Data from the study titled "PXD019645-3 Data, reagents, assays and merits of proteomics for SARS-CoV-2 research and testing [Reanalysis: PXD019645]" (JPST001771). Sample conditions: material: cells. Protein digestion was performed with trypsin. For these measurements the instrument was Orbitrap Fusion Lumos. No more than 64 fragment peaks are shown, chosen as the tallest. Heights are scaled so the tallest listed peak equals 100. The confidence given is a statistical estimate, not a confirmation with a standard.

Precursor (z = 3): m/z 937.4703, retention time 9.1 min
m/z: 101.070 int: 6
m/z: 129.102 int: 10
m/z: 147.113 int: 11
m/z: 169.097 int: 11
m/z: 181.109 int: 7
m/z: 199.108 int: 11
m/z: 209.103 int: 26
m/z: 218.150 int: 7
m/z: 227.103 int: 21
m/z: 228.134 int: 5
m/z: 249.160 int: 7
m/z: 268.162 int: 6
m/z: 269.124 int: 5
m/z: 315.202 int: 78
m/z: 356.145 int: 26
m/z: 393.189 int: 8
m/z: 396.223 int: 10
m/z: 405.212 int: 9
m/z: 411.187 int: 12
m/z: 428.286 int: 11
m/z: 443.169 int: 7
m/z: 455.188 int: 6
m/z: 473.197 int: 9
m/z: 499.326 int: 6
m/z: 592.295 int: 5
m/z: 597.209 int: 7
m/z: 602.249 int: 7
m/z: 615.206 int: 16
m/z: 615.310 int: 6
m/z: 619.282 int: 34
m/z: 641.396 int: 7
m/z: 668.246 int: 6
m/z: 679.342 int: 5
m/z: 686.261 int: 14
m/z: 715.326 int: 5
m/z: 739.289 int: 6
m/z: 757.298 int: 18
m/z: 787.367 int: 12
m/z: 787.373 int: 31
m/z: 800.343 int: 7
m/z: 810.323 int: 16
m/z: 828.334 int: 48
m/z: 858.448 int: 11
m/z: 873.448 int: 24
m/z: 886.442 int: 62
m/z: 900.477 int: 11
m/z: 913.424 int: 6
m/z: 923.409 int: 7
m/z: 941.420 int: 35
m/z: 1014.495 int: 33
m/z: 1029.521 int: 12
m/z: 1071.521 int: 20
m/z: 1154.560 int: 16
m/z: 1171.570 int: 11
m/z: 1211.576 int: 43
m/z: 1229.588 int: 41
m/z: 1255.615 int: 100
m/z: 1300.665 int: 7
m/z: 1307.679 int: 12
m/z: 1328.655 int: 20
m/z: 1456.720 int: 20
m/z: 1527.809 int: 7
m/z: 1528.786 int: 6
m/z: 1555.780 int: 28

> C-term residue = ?
That is lysine (K).

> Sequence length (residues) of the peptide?
The peptide has 30 residues.

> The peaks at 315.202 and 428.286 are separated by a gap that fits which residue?
The gap comes to 113.084. The residue that fits is leucine or isoleucine (L/I), residue mass 113.084.

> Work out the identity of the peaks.
147.113 -> y_1; 218.150 -> y_2; 315.202 -> y_3; 428.286 -> y_4; 499.326 -> y_5; 641.396 -> y_7; 900.477 -> y_10; 1029.521 -> y_11; 1255.615 -> y_13; 209.103 -> b_2; 393.189 -> b_4; 619.282 -> b_6; 787.373 -> b_8; 886.442 -> b_9; 1014.495 -> b_10; 1071.521 -> b_11; 1229.588 -> b_13; 1328.655 -> b_14; 1456.720 -> b_16; 1555.780 -> b_17; 129.102 -> y_1-18; 1154.560 -> b_12-18; 1211.576 -> b_13-18; 181.109 -> a_2; 858.448 -> a_9; 1300.665 -> a_14; 169.097 -> AP internal; 199.108 -> PE-28 internal; 227.103 -> PE internal; 228.134 -> VQ internal; 356.145 -> PEE internal; 396.223 -> PAVQ internal; 411.187 -> PSPE internal; 101.070 -> immonium Q

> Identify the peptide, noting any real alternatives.
HAPSPEPAVQGTGVAGVPEESGDAAAIPAK [99%]